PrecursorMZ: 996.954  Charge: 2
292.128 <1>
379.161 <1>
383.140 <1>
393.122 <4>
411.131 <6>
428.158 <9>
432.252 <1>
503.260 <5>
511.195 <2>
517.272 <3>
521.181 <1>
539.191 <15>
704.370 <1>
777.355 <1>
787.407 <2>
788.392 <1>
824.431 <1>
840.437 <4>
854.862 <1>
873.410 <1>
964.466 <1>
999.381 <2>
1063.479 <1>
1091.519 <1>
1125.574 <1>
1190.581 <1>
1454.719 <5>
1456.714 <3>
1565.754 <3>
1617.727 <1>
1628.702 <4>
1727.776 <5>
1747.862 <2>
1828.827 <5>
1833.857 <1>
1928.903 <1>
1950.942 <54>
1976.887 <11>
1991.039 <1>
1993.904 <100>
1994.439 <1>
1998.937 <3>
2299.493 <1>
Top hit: C(+57.02)SYQPTMEGVHTVHVTF
Est. probability: 90%
Also possible: none found
Molecular formula: C87H129N23O27S2
Cleavages seen: 6 of 16
Neutral mass: 1991.893 Da
Fragment assignments: a3 = 383.140, b3-H2O = 393.122, b3 = 411.131, y4 = 503.260, a4 = 511.195, b4-H2O = 521.181, b4 = 539.191, y7 = 840.437, y15++ = 873.410, y10 = 1125.574, y13 = 1454.719, y14-NH3 = 1565.754

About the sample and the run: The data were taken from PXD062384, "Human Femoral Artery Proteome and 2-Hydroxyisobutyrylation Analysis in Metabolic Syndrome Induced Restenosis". Taxonomy: Homo sapiens. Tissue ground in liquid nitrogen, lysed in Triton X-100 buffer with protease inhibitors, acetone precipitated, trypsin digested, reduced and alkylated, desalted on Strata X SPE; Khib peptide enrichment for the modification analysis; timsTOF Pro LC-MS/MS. The protease here was trypsin. Spectrometer: timsTOF Pro. Where isotope peaks gave a fragment's charge, it was converted to its singly charged m/z.